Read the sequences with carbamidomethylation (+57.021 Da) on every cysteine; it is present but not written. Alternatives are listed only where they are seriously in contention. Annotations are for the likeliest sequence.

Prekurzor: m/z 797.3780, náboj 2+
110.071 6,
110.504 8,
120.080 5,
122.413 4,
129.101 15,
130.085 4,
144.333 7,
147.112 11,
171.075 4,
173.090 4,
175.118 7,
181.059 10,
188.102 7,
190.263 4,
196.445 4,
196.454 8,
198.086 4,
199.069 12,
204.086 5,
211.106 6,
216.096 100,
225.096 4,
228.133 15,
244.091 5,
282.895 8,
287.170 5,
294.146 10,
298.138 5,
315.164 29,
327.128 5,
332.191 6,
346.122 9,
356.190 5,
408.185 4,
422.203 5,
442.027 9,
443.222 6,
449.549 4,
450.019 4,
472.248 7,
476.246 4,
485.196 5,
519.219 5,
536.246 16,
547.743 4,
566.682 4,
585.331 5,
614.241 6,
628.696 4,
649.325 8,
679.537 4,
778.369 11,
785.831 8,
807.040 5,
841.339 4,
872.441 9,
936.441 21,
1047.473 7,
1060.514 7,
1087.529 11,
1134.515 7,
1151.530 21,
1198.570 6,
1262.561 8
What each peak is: 147.112 [y1], 294.146 [y2], 422.203 [y3], 536.246 [y4], 649.325 [y5], 778.369 [y6], 936.441 [y8], 1151.530 [y10], 216.096 [b2], 315.164 [b3], 443.222 [b4], 129.101 [y1-H2O], 130.085 [y1-NH3], 472.248 [y4-CH4SO], 519.219 [y4-NH3], 585.331 [y5-CH4SO], 872.441 [y8-CH4SO], 1047.473 [y9-NH3], 1087.529 [y10-CH4SO], 1262.561 [y11-NH3], 198.086 [b2-H2O], 199.069 [b2-NH3], 298.138 [b3-NH3], 188.102 [a2], 287.170 [a3], 228.133 [int(QV)], 356.190 [int(QVQ)]
Candidates:
  SQVQSQSAEINQM[+15.9949]K 99%
Molecular formula: C63H108N20O26S; Calculated monoisotopic mass: 1592.7464 Da; Intensity explained: 63%; Bond coverage: 10 of 13; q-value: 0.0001; Protein: General vesicular transport factor p115 (USO1, A0A671WUZ8); Protein positions: 816-829; Taxon: Sparus aurata; Stretches of unproven order: S1-Q2, S5-Q6, S7-A8

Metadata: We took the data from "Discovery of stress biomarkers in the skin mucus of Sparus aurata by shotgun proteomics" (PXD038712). The origin of the sample is Sparus aurata. Recorded for this sample: material: skin mucus; treatment: repeated net-handling. Proteins were digested with trypsin. Measurements were performed with Q Exactive as the instrument.